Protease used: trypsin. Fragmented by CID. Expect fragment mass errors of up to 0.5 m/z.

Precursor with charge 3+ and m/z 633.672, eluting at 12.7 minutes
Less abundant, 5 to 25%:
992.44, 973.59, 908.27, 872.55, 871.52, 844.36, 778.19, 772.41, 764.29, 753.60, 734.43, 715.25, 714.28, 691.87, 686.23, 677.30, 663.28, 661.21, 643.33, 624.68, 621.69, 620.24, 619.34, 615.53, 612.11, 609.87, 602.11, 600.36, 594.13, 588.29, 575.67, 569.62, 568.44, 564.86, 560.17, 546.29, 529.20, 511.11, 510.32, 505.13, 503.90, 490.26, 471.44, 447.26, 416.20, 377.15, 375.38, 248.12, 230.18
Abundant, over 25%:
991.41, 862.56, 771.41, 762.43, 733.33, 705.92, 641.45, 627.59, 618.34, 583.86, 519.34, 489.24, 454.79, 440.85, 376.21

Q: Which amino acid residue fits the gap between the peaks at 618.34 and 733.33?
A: For a gap of 114.99, the match is aspartate (D), with residue mass 115.03.

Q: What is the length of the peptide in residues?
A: The peptide has 12 residues.

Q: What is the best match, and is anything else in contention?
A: {"[TMT6plex]-WINAGHEEDELK[TMT6plex]": 0.99}

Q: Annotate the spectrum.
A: 376.21 [y1]; 377.15 [y1 13C]; 416.20 [b1]; 454.79 [b6^2+]; 489.24 [y2]; 490.26 [y2 13C]; 510.32 [b7-18^2+]; 519.34 [b7^2+]; 529.20 [b2]; 564.86 [y7^2+]; 583.86 [b8^2+]; 600.36 [y3-18]; 618.34 [y3]; 619.34 [y3 13C]; 627.59 [prec-18^3+]; 641.45 [b9^2+]; 643.33 [b3]; 705.92 [b10^2+]; 714.28 [b4]; 733.33 [y4]; 734.43 [y4 13C]; 762.43 [b11^2+]; 771.41 [b5]; 772.41 [b5 13C]; 844.36 [y5-18]; 862.56 [y5]; 991.41 [y6]; 992.44 [y6 13C]

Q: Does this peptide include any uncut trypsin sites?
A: Missed sites: 0.

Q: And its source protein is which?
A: MAP/microtubule affinity-regulating kinase 3 (MARK3, P27448), residues 306 to 317.

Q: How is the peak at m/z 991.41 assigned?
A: Ion: y6. m/z: 991.41. Corresponds to the last 6 residues (EEDELK), charge 1+.

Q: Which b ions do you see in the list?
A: b1, b2, b3, b4, b5, b6, b7, b8, b9, b10 and b11.